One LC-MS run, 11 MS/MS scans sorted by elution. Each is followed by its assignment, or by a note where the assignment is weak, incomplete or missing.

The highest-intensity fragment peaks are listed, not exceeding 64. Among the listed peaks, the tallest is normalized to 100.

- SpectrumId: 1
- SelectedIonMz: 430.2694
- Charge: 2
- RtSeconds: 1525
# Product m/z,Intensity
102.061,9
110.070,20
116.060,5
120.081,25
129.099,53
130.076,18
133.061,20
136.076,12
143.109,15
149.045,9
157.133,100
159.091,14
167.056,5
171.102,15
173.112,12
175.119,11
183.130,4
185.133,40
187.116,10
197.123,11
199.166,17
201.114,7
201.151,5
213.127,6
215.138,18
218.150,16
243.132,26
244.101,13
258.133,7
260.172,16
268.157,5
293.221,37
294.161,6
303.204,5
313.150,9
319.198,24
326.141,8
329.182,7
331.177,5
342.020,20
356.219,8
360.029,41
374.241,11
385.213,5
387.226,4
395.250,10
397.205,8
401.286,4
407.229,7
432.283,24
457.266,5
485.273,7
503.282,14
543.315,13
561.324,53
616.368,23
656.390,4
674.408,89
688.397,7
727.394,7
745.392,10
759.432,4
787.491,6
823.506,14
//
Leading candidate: ALIELTAK isolated at M+1
Assignment confidence: 99%
Interpreted peaks: a(2) 157.133, y(6) 674.408, y(5) 561.324, y(4) 432.283, y(3) 319.198, y(2) 218.150, y(5)-H2O 543.315, int. LIE 356.219, y(7) 787.491, int. IELT 457.266

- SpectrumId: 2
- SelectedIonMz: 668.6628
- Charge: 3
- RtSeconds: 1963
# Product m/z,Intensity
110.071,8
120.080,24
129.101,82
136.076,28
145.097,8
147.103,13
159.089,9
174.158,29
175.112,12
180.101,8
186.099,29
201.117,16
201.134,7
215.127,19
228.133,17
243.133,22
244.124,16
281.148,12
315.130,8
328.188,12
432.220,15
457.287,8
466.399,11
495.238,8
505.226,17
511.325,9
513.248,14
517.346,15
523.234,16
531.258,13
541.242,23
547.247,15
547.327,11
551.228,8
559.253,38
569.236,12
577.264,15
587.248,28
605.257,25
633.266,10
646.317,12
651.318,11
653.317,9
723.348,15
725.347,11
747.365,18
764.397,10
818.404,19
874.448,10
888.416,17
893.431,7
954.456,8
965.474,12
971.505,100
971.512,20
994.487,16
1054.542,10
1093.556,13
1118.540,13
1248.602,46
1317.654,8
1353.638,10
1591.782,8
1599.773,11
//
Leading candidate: ANEEIDVLM[Oxidation]PGYTHLQR isolated at M+2
Assignment confidence: 55%
Interpreted peaks: y(8) 971.505, Y immonium 136.076, y(9) 1118.540, y(7) 874.448, y(9)-CH4SO 1054.542, H immonium 110.071, b(3) 315.130

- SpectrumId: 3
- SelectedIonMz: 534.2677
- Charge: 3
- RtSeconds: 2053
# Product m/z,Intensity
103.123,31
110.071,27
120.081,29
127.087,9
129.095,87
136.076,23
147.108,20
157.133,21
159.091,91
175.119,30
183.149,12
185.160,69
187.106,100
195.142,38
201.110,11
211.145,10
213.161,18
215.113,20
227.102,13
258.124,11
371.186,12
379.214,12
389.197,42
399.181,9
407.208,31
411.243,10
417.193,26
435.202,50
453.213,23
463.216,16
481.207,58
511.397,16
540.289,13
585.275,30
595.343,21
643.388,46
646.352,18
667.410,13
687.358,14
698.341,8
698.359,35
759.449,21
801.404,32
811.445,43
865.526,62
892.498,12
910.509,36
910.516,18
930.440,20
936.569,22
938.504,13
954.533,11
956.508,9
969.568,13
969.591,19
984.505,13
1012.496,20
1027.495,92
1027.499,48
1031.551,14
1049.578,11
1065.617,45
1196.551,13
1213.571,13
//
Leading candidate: VISSWPENFEVHR isolated at M+1
Assignment confidence: 99%
Interpreted peaks: y(8) 1027.495, W immonium 159.091, y(6) 801.404, y(1) 175.119, F immonium 120.081, H immonium 110.071, y(7) 930.440, b(2) 213.161, y(11)^3+ 463.216, y(5) 687.358, y(9) 1213.571, y(9)-NH3 1196.551, y(4) 540.289, y(3) 411.243

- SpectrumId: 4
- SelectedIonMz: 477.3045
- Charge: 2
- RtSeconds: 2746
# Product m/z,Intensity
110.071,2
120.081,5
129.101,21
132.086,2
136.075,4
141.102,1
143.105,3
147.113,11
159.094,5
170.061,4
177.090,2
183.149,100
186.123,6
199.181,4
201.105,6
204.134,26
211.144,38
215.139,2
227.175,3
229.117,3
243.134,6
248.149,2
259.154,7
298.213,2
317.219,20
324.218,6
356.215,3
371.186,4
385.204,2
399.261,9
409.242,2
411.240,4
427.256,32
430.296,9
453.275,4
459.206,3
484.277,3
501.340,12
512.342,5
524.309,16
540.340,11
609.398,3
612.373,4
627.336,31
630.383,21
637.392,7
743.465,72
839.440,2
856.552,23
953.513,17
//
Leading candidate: PIIEALIGK
Assignment confidence: 99%
Interpreted peaks: a(2) 183.149, y(7) 743.465, b(2) 211.144, int. IIEA 427.256, y(2) 204.134, y(8) 856.552, y(1)-H2O 129.101, y(6) 630.383, y(3) 317.219, b(5) 524.309, y(5) 501.340, y(1) 147.113, b(6) 637.392, int. IE 243.134, y(2)-H2O 186.123, b(4) 453.275, int. II-CO 199.181, y(6)-H2O 612.373, int. II 227.175, a(6) 609.398, int. ALI 298.213, int. IE-CO 215.139

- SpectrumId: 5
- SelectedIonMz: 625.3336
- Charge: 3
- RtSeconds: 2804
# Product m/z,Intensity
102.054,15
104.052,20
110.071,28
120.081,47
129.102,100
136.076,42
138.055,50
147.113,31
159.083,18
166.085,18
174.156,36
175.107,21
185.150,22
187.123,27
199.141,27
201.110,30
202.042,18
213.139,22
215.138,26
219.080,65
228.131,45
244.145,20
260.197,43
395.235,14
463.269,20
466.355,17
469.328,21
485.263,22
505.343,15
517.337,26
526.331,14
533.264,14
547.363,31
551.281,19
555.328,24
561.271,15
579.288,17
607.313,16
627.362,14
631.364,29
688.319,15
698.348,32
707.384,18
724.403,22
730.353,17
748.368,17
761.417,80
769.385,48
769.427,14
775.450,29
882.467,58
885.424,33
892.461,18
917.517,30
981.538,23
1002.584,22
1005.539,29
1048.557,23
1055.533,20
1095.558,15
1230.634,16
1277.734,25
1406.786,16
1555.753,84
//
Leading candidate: RIDPTDALVMPIGSPYK isolated at M+1
Assignment confidence: 90%
Interpreted peaks: y(1)-H2O 129.102, y(7) 761.417, b(8) 882.467, b(7) 769.385, Y immonium 136.076, b(6) 698.348, y(1) 147.113, b(9) 981.538, M immonium 104.052, y(5) 551.281, y(8) 892.461, b(10)-NH3 1095.558, y(5)-H2O 533.264

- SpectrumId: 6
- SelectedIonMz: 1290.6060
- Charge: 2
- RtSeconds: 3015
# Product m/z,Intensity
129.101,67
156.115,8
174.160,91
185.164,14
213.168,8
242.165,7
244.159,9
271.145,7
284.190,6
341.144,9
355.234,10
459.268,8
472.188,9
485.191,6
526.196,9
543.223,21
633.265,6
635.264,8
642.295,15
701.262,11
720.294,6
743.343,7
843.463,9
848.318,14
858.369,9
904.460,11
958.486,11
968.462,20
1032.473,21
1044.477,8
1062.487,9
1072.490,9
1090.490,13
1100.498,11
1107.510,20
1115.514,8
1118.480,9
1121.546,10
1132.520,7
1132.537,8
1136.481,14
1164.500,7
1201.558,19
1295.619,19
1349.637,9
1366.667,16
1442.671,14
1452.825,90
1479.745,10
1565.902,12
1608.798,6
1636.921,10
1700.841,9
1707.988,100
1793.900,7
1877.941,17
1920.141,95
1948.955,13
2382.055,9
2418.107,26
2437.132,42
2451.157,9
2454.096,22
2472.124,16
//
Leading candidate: NPEMAVTDLELASSYDAQNAAIQK isolated at M+1
Assignment confidence: 90%
Interpreted peaks: y(1)-H2O 129.101, b(5) 543.223, y(12) 1295.619, y(13) 1366.667, b(6) 642.295, b(10) 1100.498, y(9) 958.486, y(14) 1479.745, y(10) 1121.546, y(13)-NH3 1349.637, b(8) 858.369, b(5)-NH3 526.196, y(8) 843.463, b(4) 472.188, b(3) 341.144, b(7) 743.343, y(15) 1608.798

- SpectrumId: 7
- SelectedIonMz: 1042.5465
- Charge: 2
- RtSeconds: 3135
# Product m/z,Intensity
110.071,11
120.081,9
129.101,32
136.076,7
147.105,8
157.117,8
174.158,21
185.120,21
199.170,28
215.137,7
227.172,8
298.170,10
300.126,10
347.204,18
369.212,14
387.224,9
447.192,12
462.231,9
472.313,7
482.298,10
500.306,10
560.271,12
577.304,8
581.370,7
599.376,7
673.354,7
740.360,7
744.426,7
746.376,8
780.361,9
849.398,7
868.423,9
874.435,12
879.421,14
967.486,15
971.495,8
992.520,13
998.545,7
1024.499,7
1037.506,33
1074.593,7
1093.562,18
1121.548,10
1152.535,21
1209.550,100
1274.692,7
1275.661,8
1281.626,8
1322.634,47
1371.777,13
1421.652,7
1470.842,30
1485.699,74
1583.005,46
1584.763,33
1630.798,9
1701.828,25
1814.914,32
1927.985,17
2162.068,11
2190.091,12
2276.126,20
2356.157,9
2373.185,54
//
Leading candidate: LATTLVYLGDYQNAVDTAR
Assignment confidence: 90%
Interpreted peaks: y(11) 1209.550, y(13) 1485.699, y(12) 1322.634, y(14) 1584.763, y(9) 1037.506, y(10) 1152.535, y(3) 347.204, b(4)-H2O 369.212, y(8) 874.435, b(5) 500.306, b(5)-H2O 482.298, y(4) 462.231, b(4) 387.224, y(7) 746.376, b(6)-H2O 581.370, b(6) 599.376, b(7)-H2O 744.426, Y immonium 136.076, a(5) 472.313

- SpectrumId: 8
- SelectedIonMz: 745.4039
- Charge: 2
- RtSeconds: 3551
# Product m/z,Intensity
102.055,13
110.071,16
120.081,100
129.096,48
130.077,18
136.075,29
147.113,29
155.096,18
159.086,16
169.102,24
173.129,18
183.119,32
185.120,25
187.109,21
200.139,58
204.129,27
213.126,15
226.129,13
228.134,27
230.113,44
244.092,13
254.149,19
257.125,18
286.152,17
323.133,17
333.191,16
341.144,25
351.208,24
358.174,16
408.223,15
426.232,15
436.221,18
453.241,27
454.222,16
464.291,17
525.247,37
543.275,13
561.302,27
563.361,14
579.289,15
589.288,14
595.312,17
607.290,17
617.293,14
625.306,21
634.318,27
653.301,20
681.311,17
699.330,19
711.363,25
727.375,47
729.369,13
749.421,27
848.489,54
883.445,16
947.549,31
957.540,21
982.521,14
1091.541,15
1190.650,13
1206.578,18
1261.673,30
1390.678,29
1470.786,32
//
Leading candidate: QVANEVVADVLFGK isolated at M+1
Assignment confidence: 95%
Interpreted peaks: F immonium 120.081, a(2) 200.139, y(8) 848.489, y(9) 947.549, y(12) 1261.673, y(1) 147.113, y(7) 749.421, b(2) 228.134, y(3) 351.208, y(2)-NH3 187.109, y(4) 464.291, y(3)-H2O 333.191, y(5) 563.361, y(11) 1190.650, E immonium 102.055

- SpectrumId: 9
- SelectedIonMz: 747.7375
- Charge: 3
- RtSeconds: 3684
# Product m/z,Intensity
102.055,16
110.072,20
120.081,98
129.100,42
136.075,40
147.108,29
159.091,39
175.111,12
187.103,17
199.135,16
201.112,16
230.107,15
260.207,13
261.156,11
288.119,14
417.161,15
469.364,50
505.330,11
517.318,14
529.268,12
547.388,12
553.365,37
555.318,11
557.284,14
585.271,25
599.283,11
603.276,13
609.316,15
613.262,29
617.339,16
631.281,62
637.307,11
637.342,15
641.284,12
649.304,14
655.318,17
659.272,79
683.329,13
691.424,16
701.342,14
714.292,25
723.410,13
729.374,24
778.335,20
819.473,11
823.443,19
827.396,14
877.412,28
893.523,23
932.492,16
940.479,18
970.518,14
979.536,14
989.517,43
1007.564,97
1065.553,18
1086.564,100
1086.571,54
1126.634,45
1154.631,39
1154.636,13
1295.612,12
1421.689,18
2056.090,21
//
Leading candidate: ALVDRPALGNFPGSDLEDILK isolated at M+1
Assignment confidence: 90%
Interpreted peaks: y(10) 1086.564, F immonium 120.081, b(10) 1007.564, a(11) 1126.634, y(9) 989.517, b(11) 1154.631, b(9) 893.523, y(19) 2056.090, y(8) 932.492, y(5) 617.339, E immonium 102.055, b(7) 723.410, b(5) 555.318, b(8)-NH3 819.473

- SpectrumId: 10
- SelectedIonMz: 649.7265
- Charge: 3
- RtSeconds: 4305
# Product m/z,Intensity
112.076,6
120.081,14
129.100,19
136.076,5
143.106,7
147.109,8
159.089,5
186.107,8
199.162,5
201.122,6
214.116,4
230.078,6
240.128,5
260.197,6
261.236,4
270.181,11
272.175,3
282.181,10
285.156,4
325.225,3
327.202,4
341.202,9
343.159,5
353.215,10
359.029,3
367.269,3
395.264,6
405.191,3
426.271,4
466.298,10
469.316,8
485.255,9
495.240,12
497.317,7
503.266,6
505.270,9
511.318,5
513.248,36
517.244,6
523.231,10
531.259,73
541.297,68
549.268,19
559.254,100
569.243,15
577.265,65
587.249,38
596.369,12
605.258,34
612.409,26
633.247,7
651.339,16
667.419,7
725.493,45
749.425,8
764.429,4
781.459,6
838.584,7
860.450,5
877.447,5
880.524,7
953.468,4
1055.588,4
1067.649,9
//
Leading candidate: GVLK[Formyl]AVANVNDIIAPALIK
Assignment confidence: 90%
Interpreted peaks: y(7) 725.493, y(6) 612.409, a(2) 129.100, b(6) 596.369, b(3) 270.181, y(10) 1067.649, a(5) 469.316, b(5) 497.317, y(8) 838.584, b(9) 880.524, b(7) 667.419, b(8) 781.459, y(2) 260.197, b(4) 426.271, b(8)-NH3 764.429

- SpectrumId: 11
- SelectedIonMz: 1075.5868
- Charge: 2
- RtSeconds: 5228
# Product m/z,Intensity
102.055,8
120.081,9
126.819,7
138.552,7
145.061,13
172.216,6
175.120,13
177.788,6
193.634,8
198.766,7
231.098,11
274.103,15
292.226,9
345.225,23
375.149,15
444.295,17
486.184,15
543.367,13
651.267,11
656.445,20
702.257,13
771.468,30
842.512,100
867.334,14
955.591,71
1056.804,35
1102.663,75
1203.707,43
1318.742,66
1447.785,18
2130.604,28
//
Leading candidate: TESAVSRM[Oxidation]QSVIELGRVIR isolated at M+3
Assignment confidence: 65%
Interpreted peaks: y(7) 842.512, y(8) 955.591, y(4) 543.367, y(1) 175.120, b(2) 231.098, E immonium 102.055

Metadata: Proteolysis: trypsin.